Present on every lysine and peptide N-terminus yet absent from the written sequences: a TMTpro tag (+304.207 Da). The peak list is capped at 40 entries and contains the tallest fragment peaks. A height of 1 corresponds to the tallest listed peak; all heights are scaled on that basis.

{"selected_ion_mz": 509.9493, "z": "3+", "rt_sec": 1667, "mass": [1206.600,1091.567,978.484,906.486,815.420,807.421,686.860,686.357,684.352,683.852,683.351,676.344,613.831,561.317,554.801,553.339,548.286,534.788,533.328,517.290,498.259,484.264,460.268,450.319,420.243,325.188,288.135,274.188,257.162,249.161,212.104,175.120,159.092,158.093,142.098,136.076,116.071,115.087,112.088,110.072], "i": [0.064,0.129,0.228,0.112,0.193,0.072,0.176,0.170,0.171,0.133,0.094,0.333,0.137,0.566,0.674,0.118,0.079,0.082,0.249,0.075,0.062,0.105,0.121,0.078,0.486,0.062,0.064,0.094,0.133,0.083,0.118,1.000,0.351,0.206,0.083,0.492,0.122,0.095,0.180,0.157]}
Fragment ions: R-17 immonium (112.088), Y immonium (136.076), y1-17 (158.093), W immonium (159.092), y1 (175.120), y2-17 (257.162), y2 (274.188), TW internal (288.135), b1 (420.243), y3 (460.268), b5^2 (484.264), y7^2 (498.259), b2 (533.328), b6^2 (534.788), LYRD internal (548.286), y8^2 (554.801), y4 (561.317), y5 (676.344), y6-17 (815.420), y7-17 (978.484), y8-17 (1091.567)
ID: DLYRDTWVR
ID confidence: confident, 99%
Bonds covered: 7 of 8 | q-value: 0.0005 | Precursor neutral mass: 1526.826 Da | Order not fixed by the main ion series: Y3-R4

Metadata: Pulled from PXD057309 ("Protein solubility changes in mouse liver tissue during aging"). The sample was obtained from Mus musculus. Proteins were digested with trypsin. The measurements used Orbitrap Exploris 480 as the mass spectrometer and HCD for fragmentation.